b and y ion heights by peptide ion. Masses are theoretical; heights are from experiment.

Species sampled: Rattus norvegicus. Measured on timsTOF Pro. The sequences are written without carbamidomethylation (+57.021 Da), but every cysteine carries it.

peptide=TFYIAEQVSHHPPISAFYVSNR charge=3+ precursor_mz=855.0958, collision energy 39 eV
856.431 999 "y7"
638.326 833 "y5"
625.830 759 "y11^2"
249.123 749 "b2"
762.889 749 "y13^2"
657.317 708 "b11^2"
705.844 697 "b12^2"
1153.600 614 "y10"
919.968 541 "y16^2"
943.463 541 "y8"
855.939 500 "y15^2"
412.187 458 "b3"
810.912 427 "b14^2"
1020.008 406 "y18^2"
1045.013 291 "b18^2"
1158.082 250 "y20^2"
596.308 239 "b5"
984.490 94 "y17^2"

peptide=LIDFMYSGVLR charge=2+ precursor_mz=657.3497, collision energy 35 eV
694.388 999 "y6"
342.202 775 "b3"
531.325 527 "y5"
825.429 519 "y7"
1087.524 465 "y9"
972.497 356 "y8"
870.407 349 "b7"
620.311 333 "b5"
1200.608 325 "y10"
489.271 318 "b4"
444.293 170 "y4"

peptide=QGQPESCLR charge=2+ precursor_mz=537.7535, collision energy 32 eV
761.361 999 "y6"
535.266 456 "y4"
448.234 297 "y3"
664.308 210 "y5"
314.146 196 "b3"
288.203 141 "y2"
946.441 137 "y8"
889.420 90 "y7"
627.273 50 "b6"